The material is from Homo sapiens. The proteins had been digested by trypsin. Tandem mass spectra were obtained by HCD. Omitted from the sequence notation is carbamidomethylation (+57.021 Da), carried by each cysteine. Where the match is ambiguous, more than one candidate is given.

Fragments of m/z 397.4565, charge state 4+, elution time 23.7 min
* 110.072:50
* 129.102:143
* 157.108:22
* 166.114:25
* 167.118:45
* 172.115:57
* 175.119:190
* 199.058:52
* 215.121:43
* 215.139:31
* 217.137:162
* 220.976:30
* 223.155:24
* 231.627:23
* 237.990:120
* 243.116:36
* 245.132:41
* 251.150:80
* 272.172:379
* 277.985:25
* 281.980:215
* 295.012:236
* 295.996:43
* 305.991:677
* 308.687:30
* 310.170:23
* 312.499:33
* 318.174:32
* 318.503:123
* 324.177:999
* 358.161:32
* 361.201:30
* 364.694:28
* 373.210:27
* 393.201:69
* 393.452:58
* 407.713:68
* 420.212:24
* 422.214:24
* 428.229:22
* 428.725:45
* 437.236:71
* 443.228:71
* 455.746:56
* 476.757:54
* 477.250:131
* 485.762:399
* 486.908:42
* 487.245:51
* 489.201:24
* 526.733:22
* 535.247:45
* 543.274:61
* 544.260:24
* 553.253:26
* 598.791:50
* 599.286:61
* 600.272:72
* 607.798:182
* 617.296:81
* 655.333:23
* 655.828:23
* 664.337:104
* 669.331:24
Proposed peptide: KMLEDPQERERR 99%
Chemical formula: C64H111N23O22S
Theoretical neutral mass: 1585.7995 Da
Intensity explained: 54%
Protein: Probable ATP-dependent RNA helicase DDX23 (DDX23, Q9BUQ8)
Taxon: Homo sapiens
Order taken from the database: R9-E10
What each peak is:
y(7)³⁺: 324.177
y(7)²⁺: 485.762
y(1): 175.119
y(9)²⁺: 607.798
int(ML-CO): 217.137
y(7)-NH3²⁺: 477.250
y(10)²⁺: 664.337
b(5): 617.296
b(5)-NH3: 600.272
y(10)³⁺: 443.228
y(6)²⁺: 437.236
parent-NH3⁴⁺: 393.201
y(8)²⁺: 543.274
b(5)-H2O: 599.286
parent-NH3⁴⁺ M+1: 393.452
y(7)-H2O²⁺: 476.757
y(11)³⁺ M+1: 487.245
y(9)-H2O²⁺: 598.791
y(6)-NH3²⁺: 428.725
y(11)³⁺: 486.908
int(ML): 245.132
b(2)-NH3: 243.116
int(LED): 358.161
y(4)²⁺: 308.687
y(5)-NH3²⁺: 364.694
y(5)²⁺: 373.210
y(2)²⁺: 166.114
int(MLED): 489.201
y(10)-NH3²⁺: 655.828
y(10)-H2O²⁺: 655.333
y(1)-H2O: 157.108
y(6)-H2O²⁺: 428.229